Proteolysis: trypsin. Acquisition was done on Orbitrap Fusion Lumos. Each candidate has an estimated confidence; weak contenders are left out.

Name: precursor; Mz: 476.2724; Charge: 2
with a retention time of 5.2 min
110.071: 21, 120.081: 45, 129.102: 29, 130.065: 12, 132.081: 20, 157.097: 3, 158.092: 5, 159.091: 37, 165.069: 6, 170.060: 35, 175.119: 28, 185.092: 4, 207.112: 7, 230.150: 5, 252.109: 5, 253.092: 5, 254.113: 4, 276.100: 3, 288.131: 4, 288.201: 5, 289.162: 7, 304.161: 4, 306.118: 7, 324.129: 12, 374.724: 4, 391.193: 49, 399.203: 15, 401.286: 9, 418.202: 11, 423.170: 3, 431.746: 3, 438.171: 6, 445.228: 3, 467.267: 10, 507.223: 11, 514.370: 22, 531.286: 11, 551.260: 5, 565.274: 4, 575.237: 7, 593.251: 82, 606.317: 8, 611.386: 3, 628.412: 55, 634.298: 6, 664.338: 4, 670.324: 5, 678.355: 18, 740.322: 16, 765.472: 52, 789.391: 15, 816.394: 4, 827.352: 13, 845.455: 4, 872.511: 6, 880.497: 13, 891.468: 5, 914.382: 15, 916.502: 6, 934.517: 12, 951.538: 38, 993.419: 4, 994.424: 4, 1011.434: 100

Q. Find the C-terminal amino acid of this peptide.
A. Arginine, written R.

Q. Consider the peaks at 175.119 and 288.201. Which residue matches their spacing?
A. The interval measures 113.082 and matches leucine or isoleucine (L/I), residue mass 113.084.

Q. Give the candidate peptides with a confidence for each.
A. ADHNLIIR (0.99)

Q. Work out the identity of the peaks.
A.
ion	m/z
immonium H	110.071
y1-NH3	158.092
y1	175.119
y2	288.201
b3-H2O	306.118
b3	324.129
y6-NH3(2+)	374.724
y3	401.286
y7-H2O(2+)	431.746
b4	438.171
prec-H2O(2+)	467.267
y4	514.370
b5	551.260
y5-NH3	611.386
y5	628.412
b6	664.338
y6	765.472
y7	880.497
prec	951.538
Probably co-isolated: WTKPSSFSDSER (3+, m/z 476.22): b2 288.131, y2 304.161, y3 391.193, y5 593.251, y6 740.322, y7 827.352, y8 914.382, y9 1011.434